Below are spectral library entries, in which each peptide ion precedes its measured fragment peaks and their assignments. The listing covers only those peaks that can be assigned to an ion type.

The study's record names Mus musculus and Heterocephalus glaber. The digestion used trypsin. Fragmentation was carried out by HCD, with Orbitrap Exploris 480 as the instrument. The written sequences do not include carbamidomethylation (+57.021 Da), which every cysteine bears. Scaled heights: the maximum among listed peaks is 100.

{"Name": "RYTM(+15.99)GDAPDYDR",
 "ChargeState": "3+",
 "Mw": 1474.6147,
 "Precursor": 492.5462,
 "peaks": [[136.076, 6, "imm(Y)"], [158.092, 3, "y1-NH3"], [175.119, 30, "y1"], [185.092, 5, "internal PD-CO"], [213.087, 11, "internal PD"], [273.119, 5, "y2-NH3"], [275.625, 11, "b4-H2O++"], [284.632, 7, "b4++"], [290.146, 7, "y2"], [292.179, 3, "a2"], [320.172, 10, "b2"], [333.148, 55, "y5++"], [370.657, 4, "b6++"], [376.152, 4, "internal PDY"], [393.225, 5, "a3"], [403.211, 15, "b3-H2O"], [421.220, 26, "b3"], [436.182, 3, "y3-NH3"], [453.210, 58, "y3"], [551.212, 3, "y4-NH3"], [568.239, 87, "y4"], [648.260, 4, "y5-NH3"], [665.289, 100, "y5"], [676.307, 51, "b6-CH4SO"], [736.325, 18, "y6"], [740.305, 75, "b6"], [747.338, 7, "b7-CH4SO"], [783.341, 4, "a7"], [811.338, 16, "b7"]]}
ID confidence: 99%

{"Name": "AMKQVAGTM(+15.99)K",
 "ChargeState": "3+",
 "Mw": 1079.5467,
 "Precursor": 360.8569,
 "peaks": [[129.102, 96, "y1-H2O"], [130.087, 5, "y1-NH3"], [147.113, 15, "y1"], [175.090, 37, "a2"], [203.086, 5, "b2"], [230.150, 20, "y2-CH4SO"], [276.138, 6, "y2-H2O"], [294.149, 17, "y2"], [331.182, 10, "b3"], [356.229, 11, "internal KQV"], [388.218, 68, "y4-CH4SO"], [395.197, 11, "y3"], [434.205, 31, "y4-H2O"], [439.742, 8, "y8++"], [442.219, 5, "b4-NH3"], [452.217, 63, "y4"], [459.246, 100, "b4"], [505.251, 14, "y5-H2O"], [523.256, 38, "y5"], [558.316, 32, "b5"], [622.324, 14, "y6"], [686.381, 10, "y7-CH4SO"], [733.352, 6, "y7-NH3"], [750.373, 8, "y7"]]}
ID confidence: 99%

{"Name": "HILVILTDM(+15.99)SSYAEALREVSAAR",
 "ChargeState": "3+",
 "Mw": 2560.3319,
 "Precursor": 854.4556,
 "peaks": [[110.071, 49, "imm(H)"], [136.076, 3, "imm(Y)"], [175.119, 11, "y1"], [213.160, 3, "internal LV"], [223.156, 100, "a2"], [227.176, 5, "internal IL"], [251.151, 84, "b2"], [326.245, 7, "internal ILV"], [346.225, 38, "b3-H2O"], [364.235, 32, "b3"], [435.309, 7, "a4"], [463.304, 35, "b4"], [486.783, 5, "y9++"], [503.295, 5, "y5"], [576.387, 17, "b5"], [632.337, 3, "y6"], [689.472, 6, "b6"], [755.385, 5, "y14++"], [796.907, 19, "y15-CH4SO++"], [828.908, 14, "y15++"], [829.407, 16, "y15++ isotope"], [833.121, 4, "precursor-CH4SO+++"], [833.453, 10, "precursor-CH4SO+++ isotope"], [886.421, 6, "y16++"], [904.945, 22, "y17-CH4SO++"], [936.945, 16, "y17++"], [955.525, 3, "y9-NH3"], [961.486, 31, "y18-CH4SO++"], [972.551, 3, "y9"], [993.487, 22, "y18++"], [1018.030, 34, "y19-CH4SO++"], [1041.524, 3, "y19-NH3++"], [1050.036, 22, "y19++"], [1050.529, 36, "y19++ isotope"], [1099.568, 23, "y20++"], [1147.093, 3, "y21-H2O++"], [1156.104, 53, "y21++"], [1156.604, 97, "y21++ isotope"], [1180.652, 8, "y22-CH4SO++"], [1181.149, 14, "y22-CH4SO++ isotope"], [1212.655, 7, "y22++"], [1213.151, 14, "y22++ isotope"]]}
ID confidence: 99%

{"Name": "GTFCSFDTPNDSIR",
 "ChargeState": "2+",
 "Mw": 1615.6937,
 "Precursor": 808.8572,
 "peaks": [[120.081, 74, "imm(F)"], [131.082, 4, "a2"], [133.043, 13, "imm(C(cam))"], [159.077, 6, "b2"], [175.119, 18, "y1"], [220.076, 4, "internal CS-CO"], [230.057, 3, "internal CS-H2O"], [248.070, 8, "internal CS"], [280.111, 7, "internal FC-CO"], [288.135, 31, "b3-H2O"], [306.145, 6, "b3"], [308.106, 11, "internal FC"], [375.236, 33, "y3"], [377.128, 8, "internal FCS-H2O"], [395.140, 7, "internal FCS"], [466.176, 3, "b4"], [490.261, 4, "y4"], [510.166, 9, "internal CSFD"], [535.193, 4, "b5-H2O"], [604.306, 4, "y5"], [647.281, 3, "y11-H2O++"], [684.336, 7, "y6-NH3"], [701.359, 100, "y6"], [802.407, 82, "y7"], [899.422, 9, "y8-H2O"], [917.433, 76, "y8"], [1046.490, 4, "y9-H2O"], [1064.501, 54, "y9"], [1133.531, 9, "y10-H2O"], [1151.534, 94, "y10"], [1311.561, 36, "y11"]]}
ID confidence: 99%

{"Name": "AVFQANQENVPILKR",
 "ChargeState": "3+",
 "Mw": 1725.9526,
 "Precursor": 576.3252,
 "peaks": [[120.081, 55, "imm(F)"], [143.118, 50, "a2"], [171.113, 20, "b2"], [175.119, 17, "y1"], [200.105, 3, "internal QA"], [276.134, 24, "internal FQ"], [303.218, 4, "y2"], [313.721, 16, "y5++"], [318.178, 3, "b3"], [347.174, 5, "internal FQA"], [416.300, 10, "y3"], [443.191, 3, "internal ANQE"], [529.380, 8, "y4"], [605.852, 8, "y10++"], [609.411, 4, "y5-NH3"], [626.435, 100, "y5"], [632.859, 7, "y11-NH3++"], [641.366, 22, "y11++"], [696.396, 8, "y12-H2O++"], [696.886, 15, "y12-NH3++"], [705.399, 5, "y12++"], [725.504, 11, "y6"], [778.925, 8, "y13++"], [822.533, 5, "y7-NH3"], [839.549, 21, "y7"], [968.596, 19, "y8"], [1096.657, 8, "y9"], [1210.701, 7, "y10"], [1281.730, 12, "y11"]]}
ID confidence: 99%